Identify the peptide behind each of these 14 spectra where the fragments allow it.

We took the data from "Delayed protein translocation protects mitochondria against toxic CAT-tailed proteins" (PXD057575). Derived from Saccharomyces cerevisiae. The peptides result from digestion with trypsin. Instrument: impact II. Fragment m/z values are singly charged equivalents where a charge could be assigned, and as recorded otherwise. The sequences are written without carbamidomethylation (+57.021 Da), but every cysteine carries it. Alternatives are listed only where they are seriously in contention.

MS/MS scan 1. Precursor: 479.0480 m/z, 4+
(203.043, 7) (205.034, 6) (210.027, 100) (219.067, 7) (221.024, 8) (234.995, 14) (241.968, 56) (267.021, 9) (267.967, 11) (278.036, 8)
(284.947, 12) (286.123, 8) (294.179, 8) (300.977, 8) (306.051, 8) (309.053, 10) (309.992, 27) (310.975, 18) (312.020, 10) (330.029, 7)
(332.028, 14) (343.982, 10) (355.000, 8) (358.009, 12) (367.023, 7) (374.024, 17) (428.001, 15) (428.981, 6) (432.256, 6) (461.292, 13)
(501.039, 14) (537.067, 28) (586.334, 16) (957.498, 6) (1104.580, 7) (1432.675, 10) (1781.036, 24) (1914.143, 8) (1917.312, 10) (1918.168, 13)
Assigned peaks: y(5)++ 294.179
Rank 1: LLRNIISAFKVAVNLNK
Posterior probability: 60%

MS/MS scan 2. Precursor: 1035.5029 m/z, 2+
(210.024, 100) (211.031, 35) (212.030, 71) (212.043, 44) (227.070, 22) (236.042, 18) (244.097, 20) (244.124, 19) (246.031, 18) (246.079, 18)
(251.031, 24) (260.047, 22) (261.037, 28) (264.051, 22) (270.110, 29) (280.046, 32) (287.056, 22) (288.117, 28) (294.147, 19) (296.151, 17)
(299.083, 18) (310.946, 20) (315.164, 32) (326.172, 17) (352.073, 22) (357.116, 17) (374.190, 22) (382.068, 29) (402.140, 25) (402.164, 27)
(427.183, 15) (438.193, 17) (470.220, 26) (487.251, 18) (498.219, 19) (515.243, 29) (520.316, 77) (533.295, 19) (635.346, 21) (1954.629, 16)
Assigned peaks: b(3)-H2O 270.110 | b(3) 288.117 | b(4) 402.164 | a(5) 487.251 | b(5)-NH3 498.219 | b(5) 515.243 | y(4) 520.316 | y(5) 635.346
Rank 1: SAENLIASDLNGYSDPYLK
Posterior probability: 90%

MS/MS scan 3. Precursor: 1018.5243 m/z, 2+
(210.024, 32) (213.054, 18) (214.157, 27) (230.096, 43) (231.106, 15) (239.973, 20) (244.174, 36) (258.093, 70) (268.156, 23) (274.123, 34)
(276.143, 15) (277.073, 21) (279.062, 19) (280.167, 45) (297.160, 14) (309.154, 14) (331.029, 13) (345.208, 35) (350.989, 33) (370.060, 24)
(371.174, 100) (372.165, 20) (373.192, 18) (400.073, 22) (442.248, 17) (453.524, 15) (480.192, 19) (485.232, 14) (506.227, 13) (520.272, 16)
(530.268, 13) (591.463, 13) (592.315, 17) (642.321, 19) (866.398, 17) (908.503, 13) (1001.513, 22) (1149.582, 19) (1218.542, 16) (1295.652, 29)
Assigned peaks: y(3) 345.208 | b(6) 642.321 | y(9) 1001.513 | y(11) 1295.652
Rank 1: SLAPCLVFFDEIDAITPK
Posterior probability: 60%

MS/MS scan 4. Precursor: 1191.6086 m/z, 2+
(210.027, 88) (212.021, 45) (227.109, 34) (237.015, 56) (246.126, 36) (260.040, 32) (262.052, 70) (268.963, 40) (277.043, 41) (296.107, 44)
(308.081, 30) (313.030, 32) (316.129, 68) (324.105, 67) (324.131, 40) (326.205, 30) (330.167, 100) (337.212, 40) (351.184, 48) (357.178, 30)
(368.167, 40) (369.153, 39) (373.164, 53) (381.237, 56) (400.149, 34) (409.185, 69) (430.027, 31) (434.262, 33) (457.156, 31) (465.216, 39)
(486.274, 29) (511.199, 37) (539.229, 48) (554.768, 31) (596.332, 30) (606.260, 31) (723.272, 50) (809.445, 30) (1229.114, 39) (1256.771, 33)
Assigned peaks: a(2) 296.107 | b(2) 324.105 | a(3) 409.185 | y(4) 434.262
Rank 1: YCLENSSLETLPLSEIVSTVK
Posterior probability: 60%

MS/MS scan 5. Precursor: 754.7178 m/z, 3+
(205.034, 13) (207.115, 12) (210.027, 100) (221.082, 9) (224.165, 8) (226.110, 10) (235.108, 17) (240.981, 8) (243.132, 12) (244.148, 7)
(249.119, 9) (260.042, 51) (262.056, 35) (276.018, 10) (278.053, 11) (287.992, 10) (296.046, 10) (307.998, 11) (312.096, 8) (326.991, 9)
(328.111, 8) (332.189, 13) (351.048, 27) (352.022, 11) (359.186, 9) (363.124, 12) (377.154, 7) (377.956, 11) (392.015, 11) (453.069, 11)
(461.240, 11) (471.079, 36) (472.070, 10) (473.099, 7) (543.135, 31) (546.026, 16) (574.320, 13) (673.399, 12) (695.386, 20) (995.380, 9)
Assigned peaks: a(2) 207.115 | b(2) 235.108 | y(3) 332.189 | y(4) 461.240 | y(5) 574.320 | y(6) 673.399
Rank 1: SFLSPLETDEEIEVVIEQGK
Posterior probability: 90%

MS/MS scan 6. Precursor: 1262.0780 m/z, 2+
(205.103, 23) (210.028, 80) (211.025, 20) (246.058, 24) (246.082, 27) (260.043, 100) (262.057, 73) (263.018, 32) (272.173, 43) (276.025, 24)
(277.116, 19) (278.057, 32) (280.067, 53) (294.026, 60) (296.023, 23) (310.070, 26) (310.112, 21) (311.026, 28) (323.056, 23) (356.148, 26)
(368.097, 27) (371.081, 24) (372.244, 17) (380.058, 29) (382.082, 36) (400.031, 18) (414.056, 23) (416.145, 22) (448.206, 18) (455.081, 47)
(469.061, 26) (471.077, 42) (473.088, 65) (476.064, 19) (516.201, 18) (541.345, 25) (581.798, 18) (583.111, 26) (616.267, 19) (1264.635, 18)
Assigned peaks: y(2) 272.173 | b(2) 277.116 | y(5) 541.345
Rank 1: FEPDSDTQTVTSSENTQDAVVPR
Posterior probability: 60%

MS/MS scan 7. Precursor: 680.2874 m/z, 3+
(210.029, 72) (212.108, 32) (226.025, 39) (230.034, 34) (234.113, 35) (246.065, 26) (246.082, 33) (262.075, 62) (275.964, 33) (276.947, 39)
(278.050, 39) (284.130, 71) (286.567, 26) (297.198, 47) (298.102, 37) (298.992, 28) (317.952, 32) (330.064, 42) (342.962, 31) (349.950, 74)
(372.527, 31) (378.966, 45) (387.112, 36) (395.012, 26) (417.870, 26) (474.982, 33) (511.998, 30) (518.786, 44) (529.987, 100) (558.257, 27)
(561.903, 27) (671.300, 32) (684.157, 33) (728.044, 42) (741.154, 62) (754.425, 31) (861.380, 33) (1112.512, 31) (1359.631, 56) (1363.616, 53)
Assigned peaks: b(2) 298.102 | y(11)++ 518.786 | y(7) 754.425
Rank 1: CHEDDDGSSPGAGPGPSIQR
Posterior probability: 60%

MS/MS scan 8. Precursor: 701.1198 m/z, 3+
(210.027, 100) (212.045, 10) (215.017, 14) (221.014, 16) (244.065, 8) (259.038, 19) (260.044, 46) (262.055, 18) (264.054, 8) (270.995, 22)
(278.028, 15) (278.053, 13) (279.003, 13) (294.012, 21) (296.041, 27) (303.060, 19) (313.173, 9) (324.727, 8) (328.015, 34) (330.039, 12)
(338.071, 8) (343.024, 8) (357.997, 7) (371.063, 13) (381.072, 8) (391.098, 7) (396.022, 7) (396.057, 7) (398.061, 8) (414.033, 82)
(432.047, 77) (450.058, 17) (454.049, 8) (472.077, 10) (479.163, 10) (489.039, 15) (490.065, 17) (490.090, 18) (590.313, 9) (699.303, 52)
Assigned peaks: nothing assigned
Rank 1: no reliable match

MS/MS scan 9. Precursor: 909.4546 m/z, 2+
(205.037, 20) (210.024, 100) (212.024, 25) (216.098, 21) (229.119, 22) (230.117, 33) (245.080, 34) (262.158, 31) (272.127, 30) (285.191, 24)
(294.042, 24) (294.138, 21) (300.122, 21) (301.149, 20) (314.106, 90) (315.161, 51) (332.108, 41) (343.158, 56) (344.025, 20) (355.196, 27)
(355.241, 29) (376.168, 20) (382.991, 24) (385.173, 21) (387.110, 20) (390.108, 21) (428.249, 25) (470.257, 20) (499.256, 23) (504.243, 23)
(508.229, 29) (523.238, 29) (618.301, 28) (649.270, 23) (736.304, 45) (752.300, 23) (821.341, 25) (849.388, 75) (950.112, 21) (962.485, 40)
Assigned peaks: nothing assigned
Rank 1: no reliable match

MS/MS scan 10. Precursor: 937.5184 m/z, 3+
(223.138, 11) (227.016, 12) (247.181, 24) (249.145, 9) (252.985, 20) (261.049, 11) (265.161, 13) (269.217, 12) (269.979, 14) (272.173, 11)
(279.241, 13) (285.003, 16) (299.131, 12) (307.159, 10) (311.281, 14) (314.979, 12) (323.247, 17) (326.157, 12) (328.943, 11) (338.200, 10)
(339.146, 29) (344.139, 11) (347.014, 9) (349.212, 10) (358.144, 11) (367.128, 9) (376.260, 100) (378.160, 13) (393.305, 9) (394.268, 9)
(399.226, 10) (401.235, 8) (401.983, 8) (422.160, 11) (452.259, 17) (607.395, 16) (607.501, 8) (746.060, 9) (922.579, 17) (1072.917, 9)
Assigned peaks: nothing assigned
Rank 1: unidentified

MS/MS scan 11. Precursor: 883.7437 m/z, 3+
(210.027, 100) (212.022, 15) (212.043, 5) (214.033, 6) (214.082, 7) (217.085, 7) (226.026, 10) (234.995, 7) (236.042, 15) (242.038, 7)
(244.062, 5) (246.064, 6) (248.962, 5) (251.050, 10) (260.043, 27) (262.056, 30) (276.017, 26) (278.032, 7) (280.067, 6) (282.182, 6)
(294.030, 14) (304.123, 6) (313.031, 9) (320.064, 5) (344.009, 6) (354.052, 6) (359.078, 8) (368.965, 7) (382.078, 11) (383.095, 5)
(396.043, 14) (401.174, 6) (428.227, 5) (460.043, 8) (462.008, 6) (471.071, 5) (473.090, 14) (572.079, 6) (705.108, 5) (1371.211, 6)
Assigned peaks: nothing assigned
Rank 1: no confident match

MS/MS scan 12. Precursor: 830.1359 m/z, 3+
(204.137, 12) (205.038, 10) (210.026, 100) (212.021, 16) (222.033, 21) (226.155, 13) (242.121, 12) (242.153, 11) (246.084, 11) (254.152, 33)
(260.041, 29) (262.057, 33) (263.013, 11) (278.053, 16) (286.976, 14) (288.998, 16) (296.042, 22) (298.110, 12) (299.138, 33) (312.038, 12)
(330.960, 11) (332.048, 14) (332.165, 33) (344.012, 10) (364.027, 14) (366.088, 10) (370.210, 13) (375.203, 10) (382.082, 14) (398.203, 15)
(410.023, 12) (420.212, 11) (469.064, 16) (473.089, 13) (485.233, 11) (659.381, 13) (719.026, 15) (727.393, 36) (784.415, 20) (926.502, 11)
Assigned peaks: nothing assigned
Rank 1: not identified

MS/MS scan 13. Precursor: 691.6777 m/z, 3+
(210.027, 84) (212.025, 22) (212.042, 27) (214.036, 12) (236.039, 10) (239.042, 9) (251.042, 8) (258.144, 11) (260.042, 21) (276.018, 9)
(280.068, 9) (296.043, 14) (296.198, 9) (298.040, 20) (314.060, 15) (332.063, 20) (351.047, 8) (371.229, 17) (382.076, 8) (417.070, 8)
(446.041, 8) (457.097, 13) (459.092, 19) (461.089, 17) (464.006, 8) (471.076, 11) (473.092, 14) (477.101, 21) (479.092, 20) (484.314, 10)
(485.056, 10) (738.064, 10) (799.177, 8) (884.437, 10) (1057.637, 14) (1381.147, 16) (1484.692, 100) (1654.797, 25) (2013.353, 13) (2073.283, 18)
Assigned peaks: nothing assigned
Rank 1: unknown

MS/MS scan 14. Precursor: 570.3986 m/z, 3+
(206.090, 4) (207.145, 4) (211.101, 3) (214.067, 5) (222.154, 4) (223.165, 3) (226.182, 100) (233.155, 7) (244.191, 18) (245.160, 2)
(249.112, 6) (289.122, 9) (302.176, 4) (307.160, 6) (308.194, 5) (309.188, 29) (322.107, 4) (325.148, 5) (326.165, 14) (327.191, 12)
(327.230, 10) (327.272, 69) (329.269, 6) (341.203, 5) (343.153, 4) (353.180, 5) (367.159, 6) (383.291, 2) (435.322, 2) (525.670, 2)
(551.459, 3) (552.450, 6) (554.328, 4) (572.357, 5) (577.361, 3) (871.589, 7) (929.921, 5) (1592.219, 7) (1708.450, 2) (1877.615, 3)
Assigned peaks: nothing assigned
Rank 1: no reliable match